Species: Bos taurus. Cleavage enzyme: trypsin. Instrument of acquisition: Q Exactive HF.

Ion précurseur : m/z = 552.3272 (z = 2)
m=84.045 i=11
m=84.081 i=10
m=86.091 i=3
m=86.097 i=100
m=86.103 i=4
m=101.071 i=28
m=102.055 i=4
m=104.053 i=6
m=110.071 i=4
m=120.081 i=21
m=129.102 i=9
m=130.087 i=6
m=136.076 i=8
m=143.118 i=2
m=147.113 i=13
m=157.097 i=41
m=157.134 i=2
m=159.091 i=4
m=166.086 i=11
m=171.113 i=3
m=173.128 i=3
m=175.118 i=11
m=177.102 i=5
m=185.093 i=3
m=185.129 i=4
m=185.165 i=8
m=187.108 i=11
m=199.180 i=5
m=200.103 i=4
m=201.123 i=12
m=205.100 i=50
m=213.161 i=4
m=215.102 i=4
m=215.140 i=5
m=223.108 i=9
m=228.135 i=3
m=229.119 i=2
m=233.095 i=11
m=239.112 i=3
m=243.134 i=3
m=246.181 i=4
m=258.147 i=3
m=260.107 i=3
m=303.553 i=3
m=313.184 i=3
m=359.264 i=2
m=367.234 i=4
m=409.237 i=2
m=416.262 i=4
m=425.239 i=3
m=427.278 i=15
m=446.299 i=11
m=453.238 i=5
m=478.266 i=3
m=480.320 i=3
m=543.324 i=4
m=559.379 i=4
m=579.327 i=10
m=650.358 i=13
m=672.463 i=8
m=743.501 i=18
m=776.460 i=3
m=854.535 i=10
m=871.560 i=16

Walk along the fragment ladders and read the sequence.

The precursor sits at m/z 552.3272 with charge 2+, so the neutral mass is 1102.640 Da.

Reading the y ions from the C-terminus, with water plus a proton (19.018) as the start:
y1 147.113: +128.095 = K
y2 246.181: +99.068 = V
y3 359.264: +113.083 = L/I
y4 446.299: +87.035 = S
y5 559.379: +113.080 = L/I
y6 672.463: +113.084 = L/I
y7 743.501: +71.038 = A
y8 871.560: +128.059 = Q
Difference between MH+ and the last y ion: 232.09 = a gap, perhaps M + T

What the steps support is [232.09 Da]QALLSLVK; they leave the rest open. I and L are not distinguished.

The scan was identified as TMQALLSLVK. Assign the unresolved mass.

TM weighs 232.088, for the gap of 232.09.
The peptide's calculated mass is 1102.642 Da.

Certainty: 99%
Fragment matches: 84.045 (immonium Q-NH3) | 84.081 (immonium K-NH3) | 86.097 (immonium L/I) | 101.071 (immonium Q) | 104.053 (immonium M) | 129.102 (y1-H2O+) | 130.087 (y1-NH3+) | 147.113 (y1+) | 157.134 (int. AL-CO) | 173.128 (int. LS-CO) | 185.129 (int. AL) | 185.165 (int. LV-CO) | 200.103 (int. QA) | 201.123 (int. LS) | 205.100 (a2+) | 213.161 (int. LV) | 233.095 (b2+) | 246.181 (y2+) | 260.107 (int. MQ) | 313.184 (int. QAL) | 359.264 (y3+) | 427.278 (y8-H2O++) | 446.299 (y4+) | 543.324 (precursor-H2O++) | 559.379 (y5+) | 672.463 (y6+) | 743.501 (y7+) | 854.535 (y8-NH3+) | 871.560 (y8+)